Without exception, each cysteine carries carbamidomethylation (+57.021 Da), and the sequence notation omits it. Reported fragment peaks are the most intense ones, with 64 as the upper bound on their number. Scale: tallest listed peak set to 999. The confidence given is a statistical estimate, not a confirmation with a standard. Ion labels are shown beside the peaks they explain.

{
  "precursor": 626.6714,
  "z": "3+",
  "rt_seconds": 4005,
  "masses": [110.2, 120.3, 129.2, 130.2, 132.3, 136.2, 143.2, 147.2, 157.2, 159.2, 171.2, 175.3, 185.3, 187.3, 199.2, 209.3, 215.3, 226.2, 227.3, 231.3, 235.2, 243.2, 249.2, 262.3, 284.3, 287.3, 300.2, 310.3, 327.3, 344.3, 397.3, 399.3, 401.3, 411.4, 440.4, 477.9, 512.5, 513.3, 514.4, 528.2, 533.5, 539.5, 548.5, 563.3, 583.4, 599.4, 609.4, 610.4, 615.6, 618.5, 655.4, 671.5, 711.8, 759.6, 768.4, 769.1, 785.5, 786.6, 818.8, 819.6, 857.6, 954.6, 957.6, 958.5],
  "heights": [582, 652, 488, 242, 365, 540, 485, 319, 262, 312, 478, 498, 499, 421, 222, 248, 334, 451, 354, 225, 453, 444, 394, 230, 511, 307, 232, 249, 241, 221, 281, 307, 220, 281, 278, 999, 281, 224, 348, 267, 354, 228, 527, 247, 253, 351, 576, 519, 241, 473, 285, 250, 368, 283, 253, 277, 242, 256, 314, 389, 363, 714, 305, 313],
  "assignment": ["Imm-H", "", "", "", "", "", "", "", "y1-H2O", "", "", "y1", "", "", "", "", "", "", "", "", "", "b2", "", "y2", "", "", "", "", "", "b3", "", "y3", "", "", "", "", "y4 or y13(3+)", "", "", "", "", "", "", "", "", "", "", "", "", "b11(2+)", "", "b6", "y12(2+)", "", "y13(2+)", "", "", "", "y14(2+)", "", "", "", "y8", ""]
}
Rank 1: NQTLLTLHSLNMLHSR
Confidence in the match: 99%
Mods: none; Formula: C80H136N26O24S; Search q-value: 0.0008; Order not fixed by the main ion series: N1-Q2, L5-T6, L7-H8, S9-N11, M12-L13

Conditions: The sample was taken from Salmonella phage SPN3US. Conditions of this sample: material: cells; medium: M9CA medium with glucose. Protease: trypsin. Instrument = Orbitrap Fusion Lumos. Low-resolution MS/MS; allow 0.5 m/z on fragment masses.